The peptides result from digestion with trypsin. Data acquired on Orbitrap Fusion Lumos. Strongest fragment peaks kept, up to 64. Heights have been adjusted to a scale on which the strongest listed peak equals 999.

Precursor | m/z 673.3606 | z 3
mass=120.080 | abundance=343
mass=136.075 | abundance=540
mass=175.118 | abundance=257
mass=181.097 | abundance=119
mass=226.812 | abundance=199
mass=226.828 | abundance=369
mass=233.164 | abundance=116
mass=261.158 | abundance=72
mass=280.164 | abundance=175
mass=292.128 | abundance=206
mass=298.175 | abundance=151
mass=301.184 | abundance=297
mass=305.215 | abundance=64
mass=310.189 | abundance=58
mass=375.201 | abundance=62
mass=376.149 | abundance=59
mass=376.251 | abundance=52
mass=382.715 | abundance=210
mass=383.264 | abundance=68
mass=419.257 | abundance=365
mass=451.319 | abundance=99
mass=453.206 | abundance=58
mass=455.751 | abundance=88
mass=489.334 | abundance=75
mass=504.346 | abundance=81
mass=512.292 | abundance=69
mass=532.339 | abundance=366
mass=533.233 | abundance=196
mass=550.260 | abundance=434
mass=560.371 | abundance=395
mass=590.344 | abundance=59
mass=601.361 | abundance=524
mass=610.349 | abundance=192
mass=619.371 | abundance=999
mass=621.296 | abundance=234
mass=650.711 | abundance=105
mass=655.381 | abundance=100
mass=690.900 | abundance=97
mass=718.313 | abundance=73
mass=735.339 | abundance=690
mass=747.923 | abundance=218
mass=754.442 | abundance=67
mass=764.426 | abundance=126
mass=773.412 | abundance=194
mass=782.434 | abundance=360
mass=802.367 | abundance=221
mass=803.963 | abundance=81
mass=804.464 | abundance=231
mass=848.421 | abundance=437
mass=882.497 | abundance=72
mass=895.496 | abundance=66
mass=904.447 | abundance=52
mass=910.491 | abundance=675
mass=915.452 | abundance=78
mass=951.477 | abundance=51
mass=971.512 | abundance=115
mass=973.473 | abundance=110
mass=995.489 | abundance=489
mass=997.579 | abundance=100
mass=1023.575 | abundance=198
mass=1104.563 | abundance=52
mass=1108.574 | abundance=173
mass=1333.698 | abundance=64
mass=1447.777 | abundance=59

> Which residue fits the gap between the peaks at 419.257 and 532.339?
A difference of 113.082 is observed; it matches leucine or isoleucine (L/I), residue mass 113.084.

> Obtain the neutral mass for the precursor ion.
It comes to 2017.060 Da, via (m/z − 1.00728) × 3.

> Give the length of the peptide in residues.
A total of 14 residues.

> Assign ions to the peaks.
  175.118 y1 +R
  453.206 y3 +YD
  550.260 y4 +P
  621.296 y5 +A
  735.339 y6 +N
  848.421 y7 +I
  995.489 y8 +F
  1108.574 y9 +L
  419.257 b1 +[+304.2071]-N
  532.339 b2 +I
  619.371 b3 +S
  782.434 b4 +Y
  910.491 b5 +Q
  1023.575 b6 +L
  533.233 y4-NH3
  718.313 y6-NH3
  601.361 b3-H2O
  764.426 b4-H2O
  504.346 a2
  754.442 a4
  882.497 a5
  233.164 int. LF-CO
  261.158 int. LF
  292.128 int. YQ
  375.201 int. FIN
  376.149 int. PYD
  120.080 immonium F
  136.075 immonium Y
  305.215 cleaved tag

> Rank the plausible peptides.
[+304.2071]-NISYQLFINAPYDR (0.99)
Probably co-isolated: [+304.2071]-TGFYMSLIGTPDEQR (3+), giving b3 610.349, b4 773.412, y7 802.367, b5 904.447, y8 915.452, b7 1104.563